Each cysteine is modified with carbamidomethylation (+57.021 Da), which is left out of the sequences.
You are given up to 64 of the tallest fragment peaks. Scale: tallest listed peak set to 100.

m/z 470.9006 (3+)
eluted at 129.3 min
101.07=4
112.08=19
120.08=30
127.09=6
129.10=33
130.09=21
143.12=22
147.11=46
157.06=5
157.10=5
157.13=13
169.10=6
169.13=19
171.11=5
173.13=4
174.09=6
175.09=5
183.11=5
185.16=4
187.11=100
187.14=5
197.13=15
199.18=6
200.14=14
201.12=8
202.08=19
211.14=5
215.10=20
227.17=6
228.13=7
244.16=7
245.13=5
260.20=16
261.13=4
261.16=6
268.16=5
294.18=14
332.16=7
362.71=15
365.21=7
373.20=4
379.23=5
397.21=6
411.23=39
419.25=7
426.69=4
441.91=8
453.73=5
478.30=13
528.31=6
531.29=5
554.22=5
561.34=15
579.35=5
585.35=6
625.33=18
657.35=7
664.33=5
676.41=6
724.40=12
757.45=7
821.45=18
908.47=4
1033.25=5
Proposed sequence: DVNSSSPVM(+15.99)LAFK
Estimated probability: 99%
PTMs: oxidation on M9
Elemental formula: C61H99N15O21S
Intensity explained: 64%
Cleavages seen: 9 of 12
Species: Homo sapiens
Order taken from the database: D1-V2, N3-S5
Peak labels:
101.07=4 = unknown
112.08=19 = unknown
120.08=30 = imm. F
127.09=6 = unknown
129.10=33 = y1-H2O+
130.09=21 = y1-NH3+
143.12=22 = unknown
147.11=46 = y1+
157.06=5 = unknown
157.10=5 = unknown
157.13=13 = unknown
169.10=6 = unknown
169.13=19 = internal-PV-CO
171.11=5 = unknown
173.13=4 = unknown
174.09=6 = internal-NS-CO
175.09=5 = unknown
183.11=5 = y3++
185.16=4 = unknown
187.11=100 = a2+
187.14=5 = unknown
197.13=15 = internal-PV
199.18=6 = unknown
200.14=14 = unknown
201.12=8 = unknown
202.08=19 = internal-NS
211.14=5 = unknown
215.10=20 = b2+
227.17=6 = unknown
228.13=7 = unknown
244.16=7 = unknown
245.13=5 = unknown
260.20=16 = unknown
261.13=4 = internal-M(+15.99)L
261.16=6 = unknown
268.16=5 = unknown
294.18=14 = y2+
332.16=7 = internal-M(+15.99)LA
362.71=15 = y6++
365.21=7 = y3+
373.20=4 = unknown
379.23=5 = y7-CH4SO++
397.21=6 = unknown
411.23=39 = y7++
419.25=7 = unknown
426.69=4 = unknown
441.91=8 = unknown
453.73=5 = unknown
478.30=13 = y4+
528.31=6 = unknown
531.29=5 = unknown
554.22=5 = unknown
561.34=15 = y5-CH4SO+
579.35=5 = unknown
585.35=6 = unknown
625.33=18 = y5+
657.35=7 = unknown
664.33=5 = unknown
676.41=6 = unknown
724.40=12 = y6+
757.45=7 = y7-CH4SO+
821.45=18 = y7+
908.47=4 = y8+
1033.25=5 = unknown

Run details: The sample analysed here came from Homo sapiens. Sample details: material: colorectal tissue, microdissected cells (FFPE); clinical group: adenoma. Digestion of the proteins employed trypsin. MS2 fragmentation method: HCD.